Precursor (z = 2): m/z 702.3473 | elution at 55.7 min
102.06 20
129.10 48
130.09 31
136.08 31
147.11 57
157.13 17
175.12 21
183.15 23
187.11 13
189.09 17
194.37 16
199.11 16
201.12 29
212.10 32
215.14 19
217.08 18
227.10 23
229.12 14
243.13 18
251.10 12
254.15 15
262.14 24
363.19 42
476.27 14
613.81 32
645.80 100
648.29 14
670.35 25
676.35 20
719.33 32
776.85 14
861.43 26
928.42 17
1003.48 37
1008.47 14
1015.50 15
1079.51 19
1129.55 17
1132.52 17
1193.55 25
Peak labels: y(1) (147.11), y(2) (262.14), y(3) (363.19), y(4) (476.27), y(6) (676.35), y(8) (861.43), y(9) (1008.47), y(10) (1079.51), y(11) (1193.55), y(12) 2+ (645.80), b(9) (928.42), y(1)-H2O (129.10), y(1)-NH3 (130.09), y(10)-CH4SO (1015.50), y(11)-CH4SO (1129.55), y(12)-CH4SO 2+ (613.81), a(2) (183.15), precursor-CH4SO 2+ (670.35), internal-TD-CO (189.09), internal-PN (212.10), internal-IT (215.14), internal-TD (217.08), internal-EI (243.13), imm(E) (102.06)
Putative IDs:
#1 LPNAM[Oxidation]NAAEITDK, secure, 99%
Modified residues: oxidation on M5
Formula: C58H98N16O22S
Precursor mass error: +2.7 ppm
Share of listed intensity explained: 68%

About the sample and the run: The biological material was derived from Homo sapiens. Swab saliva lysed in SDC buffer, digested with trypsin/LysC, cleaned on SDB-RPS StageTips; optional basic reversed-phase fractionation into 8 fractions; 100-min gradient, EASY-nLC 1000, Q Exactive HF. Sample details: material: saliva; clinical group: healthy; fraction: 6. Fragmentation was carried out by HCD.